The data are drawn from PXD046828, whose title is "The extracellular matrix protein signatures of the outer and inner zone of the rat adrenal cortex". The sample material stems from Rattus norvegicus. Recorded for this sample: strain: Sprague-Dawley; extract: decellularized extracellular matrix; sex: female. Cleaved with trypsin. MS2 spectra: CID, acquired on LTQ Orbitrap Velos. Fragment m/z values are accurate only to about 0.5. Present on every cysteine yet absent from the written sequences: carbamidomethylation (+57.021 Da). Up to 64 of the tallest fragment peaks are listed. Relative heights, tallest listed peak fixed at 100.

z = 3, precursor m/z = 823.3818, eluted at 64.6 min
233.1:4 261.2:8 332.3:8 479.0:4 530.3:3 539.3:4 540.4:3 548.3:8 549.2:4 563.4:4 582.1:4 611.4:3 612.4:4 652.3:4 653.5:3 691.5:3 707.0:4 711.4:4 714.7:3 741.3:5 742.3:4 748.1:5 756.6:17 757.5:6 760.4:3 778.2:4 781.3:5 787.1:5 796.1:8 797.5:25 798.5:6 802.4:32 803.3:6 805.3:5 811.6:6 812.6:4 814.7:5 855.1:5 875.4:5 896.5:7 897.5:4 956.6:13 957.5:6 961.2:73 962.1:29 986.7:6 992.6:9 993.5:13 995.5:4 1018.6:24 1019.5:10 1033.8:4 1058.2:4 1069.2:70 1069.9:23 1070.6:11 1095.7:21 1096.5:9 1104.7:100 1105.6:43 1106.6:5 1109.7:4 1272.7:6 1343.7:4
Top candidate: M[Oxidation]IATDPDDIHAYNVADFESLSK (almost certain, 99%)
Mods: oxidation on M1
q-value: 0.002
Source protein: Collagen type XII alpha 1 chain (Col12a1, A0A0G2KAJ7)
Organism: Rattus norvegicus
Ions assigned:
233.1 4 a_2
261.2 8 b_2
332.3 8 b_3
479.0 4 none
530.3 3 b_5-H2O
539.3 4 none
540.4 3 none
548.3 8 b_5
549.2 4 b_5 iso1
563.4 4 y_5
582.1 4 none
611.4 3 none
612.4 4 none
652.3 4 none
653.5 3 none
691.5 3 none
707.0 4 none
711.4 4 none
714.7 3 none
741.3 5 none
742.3 4 none
748.1 5 none
756.6 17 none
757.5 6 none
760.4 3 b_7
778.2 4 none
781.3 5 none
787.1 5 b_14 2+
796.1 8 none
797.5 25 y_14 2+
798.5 6 none
802.4 32 none
803.3 6 none
805.3 5 none
811.6 6 none
812.6 4 none
814.7 5 none
855.1 5 y_15 2+
875.4 5 b_8
896.5 7 y_8
897.5 4 y_8 iso1
956.6 13 none
957.5 6 none
961.2 73 y_17 2+
962.1 29 none
986.7 6 none
992.6 9 none
993.5 13 none
995.5 4 y_9
1018.6 24 y_18 2+
1019.5 10 none
1033.8 4 none
1058.2 4 none
1069.2 70 y_19 2+
1069.9 23 none
1070.6 11 none
1095.7 21 y_20-H2O 2+
1096.5 9 none
1104.7 100 y_20 2+
1105.6 43 none
1106.6 5 none
1109.7 4 y_10
1272.7 6 y_11
1343.7 4 y_12